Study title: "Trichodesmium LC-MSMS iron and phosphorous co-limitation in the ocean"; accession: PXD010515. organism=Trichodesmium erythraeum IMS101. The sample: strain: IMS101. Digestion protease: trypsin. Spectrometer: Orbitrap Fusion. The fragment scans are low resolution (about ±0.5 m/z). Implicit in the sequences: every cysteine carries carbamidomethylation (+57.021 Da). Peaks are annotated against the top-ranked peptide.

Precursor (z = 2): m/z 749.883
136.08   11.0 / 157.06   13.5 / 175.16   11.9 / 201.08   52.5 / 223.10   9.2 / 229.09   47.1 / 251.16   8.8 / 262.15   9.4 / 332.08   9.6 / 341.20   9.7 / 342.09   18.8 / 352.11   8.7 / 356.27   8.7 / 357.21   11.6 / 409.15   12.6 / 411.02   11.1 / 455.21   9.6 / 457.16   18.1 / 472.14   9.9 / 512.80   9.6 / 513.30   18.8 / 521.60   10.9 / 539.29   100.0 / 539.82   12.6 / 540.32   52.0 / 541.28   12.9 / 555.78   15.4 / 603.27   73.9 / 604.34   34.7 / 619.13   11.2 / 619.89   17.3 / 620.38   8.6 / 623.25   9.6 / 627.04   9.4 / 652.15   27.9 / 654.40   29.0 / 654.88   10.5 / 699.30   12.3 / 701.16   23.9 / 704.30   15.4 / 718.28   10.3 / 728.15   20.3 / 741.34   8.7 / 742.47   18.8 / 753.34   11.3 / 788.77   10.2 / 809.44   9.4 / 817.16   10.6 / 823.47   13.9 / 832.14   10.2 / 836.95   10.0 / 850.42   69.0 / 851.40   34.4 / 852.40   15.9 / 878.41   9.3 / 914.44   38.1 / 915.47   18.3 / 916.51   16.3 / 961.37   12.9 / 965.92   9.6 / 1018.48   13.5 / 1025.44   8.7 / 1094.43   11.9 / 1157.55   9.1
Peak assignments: y(1) (175.16); y(5) (603.27); y(6) (718.28); y(7)++ (409.15); y(8) (914.44); y(10) (1157.55); b(2) (229.09); b(3) (342.09); b(4) (457.16); y(1)-H2O (157.06); y(3)-H2O (341.20); y(9)-NH3 (1025.44); b(8)-H2O (878.41); a(2) (201.08); a(7) (753.34); y(5) iso1 (604.34); y(8) iso1 (915.47)
Top hit: DLLDQPVDPM[+15.9949]ALR, 99%
Calculated monoisotopic mass: 1497.7497 Da
Explained intensity: 33%
Bond coverage: 8 of 12
From protein: Cysteine--tRNA ligase (cysS, Q10XJ9)
Location: 285-297
Organism: Trichodesmium erythraeum
Order not fixed by the main ion series: D1-L2, P9-L12